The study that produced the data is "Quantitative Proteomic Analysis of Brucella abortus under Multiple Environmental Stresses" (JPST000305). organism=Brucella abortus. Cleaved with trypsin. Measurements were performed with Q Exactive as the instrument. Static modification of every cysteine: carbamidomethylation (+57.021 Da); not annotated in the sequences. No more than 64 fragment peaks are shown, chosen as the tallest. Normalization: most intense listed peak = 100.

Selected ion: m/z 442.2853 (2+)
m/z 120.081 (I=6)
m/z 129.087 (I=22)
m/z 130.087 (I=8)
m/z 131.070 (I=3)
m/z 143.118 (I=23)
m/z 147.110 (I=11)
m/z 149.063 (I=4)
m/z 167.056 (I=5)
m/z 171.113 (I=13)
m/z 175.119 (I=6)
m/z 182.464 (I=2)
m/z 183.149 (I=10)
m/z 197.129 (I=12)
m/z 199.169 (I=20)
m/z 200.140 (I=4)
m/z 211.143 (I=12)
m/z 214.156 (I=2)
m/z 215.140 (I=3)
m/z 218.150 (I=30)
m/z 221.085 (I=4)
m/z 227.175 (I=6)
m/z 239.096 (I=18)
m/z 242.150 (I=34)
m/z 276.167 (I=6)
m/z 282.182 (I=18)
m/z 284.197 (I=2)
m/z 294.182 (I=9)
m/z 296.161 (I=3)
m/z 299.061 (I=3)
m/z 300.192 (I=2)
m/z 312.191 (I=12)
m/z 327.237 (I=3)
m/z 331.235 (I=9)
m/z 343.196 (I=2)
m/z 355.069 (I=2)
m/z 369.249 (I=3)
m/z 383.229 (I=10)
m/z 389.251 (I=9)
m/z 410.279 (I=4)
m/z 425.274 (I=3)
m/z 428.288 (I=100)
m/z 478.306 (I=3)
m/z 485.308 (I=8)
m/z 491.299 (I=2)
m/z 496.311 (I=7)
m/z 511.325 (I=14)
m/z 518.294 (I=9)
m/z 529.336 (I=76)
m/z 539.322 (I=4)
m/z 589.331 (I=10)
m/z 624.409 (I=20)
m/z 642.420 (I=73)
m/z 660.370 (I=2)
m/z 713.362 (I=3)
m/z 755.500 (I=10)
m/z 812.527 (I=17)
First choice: AGLLTPLAK [confident, 99%]
Calculated mass: 882.5539 Da | Error: +2.5 ppm | Intensity explained: 75% | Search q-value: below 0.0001 | Protein match: 3-methylmercaptopropionyl-CoA dehydrogenase (BruAb1_0435, Q57EV3) | Residues: 393-401
Interpreted peaks:
m/z 120.081 (I=6) = ?
m/z 129.087 (I=22) = ?
m/z 130.087 (I=8) = y1-NH3
m/z 131.070 (I=3) = ?
m/z 143.118 (I=23) = int. GL-CO
m/z 147.110 (I=11) = ?
m/z 149.063 (I=4) = ?
m/z 167.056 (I=5) = ?
m/z 171.113 (I=13) = int. GL
m/z 175.119 (I=6) = ?
m/z 182.464 (I=2) = ?
m/z 183.149 (I=10) = int. PL-CO
m/z 197.129 (I=12) = int. LT-H2O
m/z 199.169 (I=20) = ?
m/z 200.140 (I=4) = y2-H2O
m/z 211.143 (I=12) = int. PL
m/z 214.156 (I=2) = a3
m/z 215.140 (I=3) = int. LT
m/z 218.150 (I=30) = y2
m/z 221.085 (I=4) = ?
m/z 227.175 (I=6) = int. LL
m/z 239.096 (I=18) = ?
m/z 242.150 (I=34) = b3
m/z 276.167 (I=6) = ?
m/z 282.182 (I=18) = int. PLA
m/z 284.197 (I=2) = int. GLL
m/z 294.182 (I=9) = int. LTP-H2O
m/z 296.161 (I=3) = ?
m/z 299.061 (I=3) = ?
m/z 300.192 (I=2) = ?
m/z 312.191 (I=12) = int. LTP
m/z 327.237 (I=3) = ?
m/z 331.235 (I=9) = y3
m/z 343.196 (I=2) = ?
m/z 355.069 (I=2) = ?
m/z 369.249 (I=3) = y7-H2O 2+
m/z 383.229 (I=10) = int. TPLA
m/z 389.251 (I=9) = ?
m/z 410.279 (I=4) = y4-H2O
m/z 425.274 (I=3) = int. LLTP
m/z 428.288 (I=100) = y4
m/z 478.306 (I=3) = ?
m/z 485.308 (I=8) = ?
m/z 491.299 (I=2) = ?
m/z 496.311 (I=7) = ?
m/z 511.325 (I=14) = y5-H2O
m/z 518.294 (I=9) = ?
m/z 529.336 (I=76) = y5
m/z 539.322 (I=4) = ?
m/z 589.331 (I=10) = ?
m/z 624.409 (I=20) = y6-H2O
m/z 642.420 (I=73) = y6
m/z 660.370 (I=2) = ?
m/z 713.362 (I=3) = ?
m/z 755.500 (I=10) = y7
m/z 812.527 (I=17) = y8